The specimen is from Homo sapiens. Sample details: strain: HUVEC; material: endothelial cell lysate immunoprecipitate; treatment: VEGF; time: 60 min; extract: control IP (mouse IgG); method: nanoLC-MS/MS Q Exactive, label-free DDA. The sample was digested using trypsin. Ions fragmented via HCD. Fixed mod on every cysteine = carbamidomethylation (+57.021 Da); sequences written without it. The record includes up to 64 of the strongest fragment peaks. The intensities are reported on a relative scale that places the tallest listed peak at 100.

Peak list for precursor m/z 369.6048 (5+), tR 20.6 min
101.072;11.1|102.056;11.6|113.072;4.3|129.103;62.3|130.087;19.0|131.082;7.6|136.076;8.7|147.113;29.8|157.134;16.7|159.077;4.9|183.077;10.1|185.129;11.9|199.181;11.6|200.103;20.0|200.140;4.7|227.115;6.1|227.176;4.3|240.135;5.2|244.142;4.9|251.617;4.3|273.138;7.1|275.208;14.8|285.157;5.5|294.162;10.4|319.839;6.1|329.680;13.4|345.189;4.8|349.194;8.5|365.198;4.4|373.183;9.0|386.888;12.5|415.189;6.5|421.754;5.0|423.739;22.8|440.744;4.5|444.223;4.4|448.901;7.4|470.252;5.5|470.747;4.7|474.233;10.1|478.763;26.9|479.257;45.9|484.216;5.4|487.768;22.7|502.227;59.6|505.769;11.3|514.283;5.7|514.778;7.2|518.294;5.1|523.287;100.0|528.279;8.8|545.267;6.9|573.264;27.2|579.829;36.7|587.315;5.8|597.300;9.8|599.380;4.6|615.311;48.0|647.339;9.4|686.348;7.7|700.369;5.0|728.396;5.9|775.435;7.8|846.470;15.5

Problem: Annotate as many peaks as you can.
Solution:
* 147.113 = y1
* 275.208 = y2
* 518.294 = y4
* 647.339 = y5
* 775.435 = y6
* 846.470 = y7
* 423.739 = y7²⁺
* 487.768 = y8²⁺
* 523.287 = y9²⁺
* 349.194 = y9³⁺
* 579.829 = y10²⁺
* 386.888 = y10³⁺
* 159.077 = b2
* 444.223 = b4
* 573.264 = b5
* 686.348 = b6
* 129.103 = y1-H2O
* 130.087 = y1-NH3
* 478.763 = y8-H2O²⁺
* 479.257 = y8-NH3²⁺
* 514.283 = y9-H2O²⁺
* 514.778 = y9-NH3²⁺
* 131.082 = a2
* 545.267 = a5
* 157.134 = int LA-CO
* 185.129 = int LA
* 199.181 = int IL-CO
* 200.103 = int AQ
* 200.140 = int AK
* 227.176 = int IL
* 244.142 = int SR
* 373.183 = int SRE
* 502.227 = int SREE
* 528.279 = int REEI
* 101.072 = imm(Q)
* 102.056 = imm(E)

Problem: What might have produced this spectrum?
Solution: ASREEILAQAKENEKK, confident

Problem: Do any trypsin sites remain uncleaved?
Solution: Cleavage was missed after R3, K11 and K15, for a total of 3.

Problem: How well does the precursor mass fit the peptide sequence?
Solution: We calculate m/z 369.6033, so the error is +4.2 ppm.

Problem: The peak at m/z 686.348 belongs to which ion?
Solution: m/z 686.348 = b6; the first 6 residues (ASREEI), charge 1+.

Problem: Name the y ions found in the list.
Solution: y1, y2, y4, y5, y6, y7, y8, y9 and y10.